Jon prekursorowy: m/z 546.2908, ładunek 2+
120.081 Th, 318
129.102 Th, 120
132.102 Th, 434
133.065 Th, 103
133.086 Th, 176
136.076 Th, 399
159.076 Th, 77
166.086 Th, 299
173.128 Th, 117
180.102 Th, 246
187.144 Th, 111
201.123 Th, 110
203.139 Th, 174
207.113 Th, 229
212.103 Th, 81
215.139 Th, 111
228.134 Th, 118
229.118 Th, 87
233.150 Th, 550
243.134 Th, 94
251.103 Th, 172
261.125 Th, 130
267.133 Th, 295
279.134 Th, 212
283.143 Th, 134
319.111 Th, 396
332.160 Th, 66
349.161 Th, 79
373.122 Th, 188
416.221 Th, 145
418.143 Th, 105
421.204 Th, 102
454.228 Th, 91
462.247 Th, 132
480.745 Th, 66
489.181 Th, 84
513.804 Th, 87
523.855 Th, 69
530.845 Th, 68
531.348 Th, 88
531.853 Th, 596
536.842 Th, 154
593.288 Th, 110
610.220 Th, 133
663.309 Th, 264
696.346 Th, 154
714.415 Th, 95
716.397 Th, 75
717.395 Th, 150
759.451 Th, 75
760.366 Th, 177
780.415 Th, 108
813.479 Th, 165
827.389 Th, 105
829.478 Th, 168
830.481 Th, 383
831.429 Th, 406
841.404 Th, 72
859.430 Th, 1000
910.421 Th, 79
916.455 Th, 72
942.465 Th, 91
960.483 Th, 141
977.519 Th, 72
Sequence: DYLRDPVTI
ID confidence: fairly confident, 90%
Competing matches: HEGLPEPVTL (doubtful, 10%)
PTMs: none | Elemental formula: C49H78N12O16 | Calculated mass: 1090.5659 Da | Matched intensity: 32% | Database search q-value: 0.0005 | From protein: Tripartite motif-containing protein 26 (TRIM26, Q12899) | Position in protein: 21-29 | Observed mass: 1090.567 Da | Order taken from the database: D1-Y2, L3-D5
Peak assignments, taking the likeliest candidate: 132.10 = y1; 233.15 = y2; 813.48 = y7; 663.31 = b5; 332.16 = b5++; 760.37 = b6; 859.43 = b7; 960.48 = b8; 480.75 = b8++; 215.14 = y2-H2O; 841.40 = b7-H2O; 942.47 = b8-H2O; 251.10 = a2; 136.08 = imm Y

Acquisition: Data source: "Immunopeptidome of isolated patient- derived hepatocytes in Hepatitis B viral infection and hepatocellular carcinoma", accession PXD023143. The sample analysed here came from Homo sapiens. Sample details: extract: HLA-I bound peptides (immunoprecipitation). The analysis was done without digesting the sample with a protease. The instrument in this experiment was Orbitrap Fusion Lumos; ions were fragmented by HCD.